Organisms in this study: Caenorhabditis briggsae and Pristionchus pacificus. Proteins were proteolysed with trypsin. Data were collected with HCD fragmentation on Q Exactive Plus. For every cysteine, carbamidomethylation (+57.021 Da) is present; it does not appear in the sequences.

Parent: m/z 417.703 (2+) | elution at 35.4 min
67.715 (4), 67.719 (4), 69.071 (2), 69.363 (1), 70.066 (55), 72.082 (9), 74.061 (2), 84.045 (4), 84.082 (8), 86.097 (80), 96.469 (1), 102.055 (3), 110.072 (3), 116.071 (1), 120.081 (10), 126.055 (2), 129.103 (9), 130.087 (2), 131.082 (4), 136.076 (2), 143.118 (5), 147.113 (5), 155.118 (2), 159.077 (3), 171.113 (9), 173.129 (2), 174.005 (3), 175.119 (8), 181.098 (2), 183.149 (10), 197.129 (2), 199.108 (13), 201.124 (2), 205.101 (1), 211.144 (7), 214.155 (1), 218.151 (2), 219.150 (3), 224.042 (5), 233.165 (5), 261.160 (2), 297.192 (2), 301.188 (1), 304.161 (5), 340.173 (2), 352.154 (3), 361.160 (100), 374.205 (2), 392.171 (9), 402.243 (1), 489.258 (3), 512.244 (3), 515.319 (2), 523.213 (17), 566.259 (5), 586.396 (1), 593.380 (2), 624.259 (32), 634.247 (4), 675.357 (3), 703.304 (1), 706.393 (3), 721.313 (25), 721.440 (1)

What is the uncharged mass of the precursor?
833.391 Da, found by subtracting 1.00728 from the m/z and multiplying the difference by 2.

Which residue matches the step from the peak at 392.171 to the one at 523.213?
Taking the difference yields 131.042, in agreement with methionine (M), residue mass 131.040.

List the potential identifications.
IPTMGCR
Reliability: 0.98
Also possible: none found

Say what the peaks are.
immonium P	70.066
immonium T	74.061
immonium L/I	86.097
int(PT-CO)	171.113
y1	175.119
int(PT-H2O)	181.098
a2	183.149
int(PT)	199.108
b2	211.144
y6-H2O^2	352.154
y6^2	361.160
y3	392.171
y4	523.213
y5	624.259
y6-H2O	703.304
y6	721.313

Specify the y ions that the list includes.
y1, y3, y4, y5 and y6.

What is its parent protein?
Uncharacterized protein (WBGene00104946, A0A8R1YFW3, Pristionchus pacificus), residues 2118 to 2124.

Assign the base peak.
The m/z 361.160 peak is y6^2, meaning the last 6 residues (PTMGCR), charge 2+.

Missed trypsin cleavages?
Missed sites: 0.